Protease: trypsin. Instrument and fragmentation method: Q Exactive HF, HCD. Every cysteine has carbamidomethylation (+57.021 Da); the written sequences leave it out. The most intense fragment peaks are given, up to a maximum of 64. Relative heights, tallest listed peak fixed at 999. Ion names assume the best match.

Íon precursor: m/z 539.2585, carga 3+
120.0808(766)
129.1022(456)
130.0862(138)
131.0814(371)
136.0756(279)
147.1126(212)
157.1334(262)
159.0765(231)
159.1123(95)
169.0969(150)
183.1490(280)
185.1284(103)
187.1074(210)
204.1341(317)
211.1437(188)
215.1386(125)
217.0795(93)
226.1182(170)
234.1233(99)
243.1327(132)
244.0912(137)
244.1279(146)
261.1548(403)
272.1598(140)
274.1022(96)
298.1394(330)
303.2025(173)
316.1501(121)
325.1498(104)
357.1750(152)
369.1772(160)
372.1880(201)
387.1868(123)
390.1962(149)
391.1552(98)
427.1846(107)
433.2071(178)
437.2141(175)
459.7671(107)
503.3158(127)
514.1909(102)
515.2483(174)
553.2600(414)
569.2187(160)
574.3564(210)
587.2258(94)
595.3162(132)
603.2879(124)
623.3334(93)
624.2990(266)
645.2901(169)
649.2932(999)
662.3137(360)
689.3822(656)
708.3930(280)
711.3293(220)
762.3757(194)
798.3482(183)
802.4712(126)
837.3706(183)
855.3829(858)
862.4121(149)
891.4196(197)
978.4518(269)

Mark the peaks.
- 120.0808: imm F
- 129.1022: y1-H2O
- 130.0862: y1-NH3
- 131.0814: y2++
- 136.0756: imm Y
- 147.1126: y1
- 157.1334: int(AI-CO)
- 159.0765: b2
- 185.1284: int(AI)
- 215.1386: int(IE-CO)
- 243.1327: int(IE)
- 244.0912: int(EN)
- 244.1279: y2-NH3
- 261.1548: y2
- 272.1598: b3
- 357.1750: int(IEN)
- 372.1880: y3-H2O
- 390.1962: y3
- 515.2483: b5
- 553.2600: y4
- 624.2990: y5
- 645.2901: b6-NH3
- 662.3137: b6
- 711.3293: y6
- 837.3706: y8-H2O
- 855.3829: y8

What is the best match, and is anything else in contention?
SAIENFVGSSAYENK
Assignment confidence: near certain, 99%
Other contenders: none in contention
Probably co-isolated: QEDVDAGTIDASLVGK (3+, m/z 539.94): y2 204.1341, y3 303.2025, y5 503.3158, y6 574.3564, b5 587.2258, y7 689.3822, y8 802.4712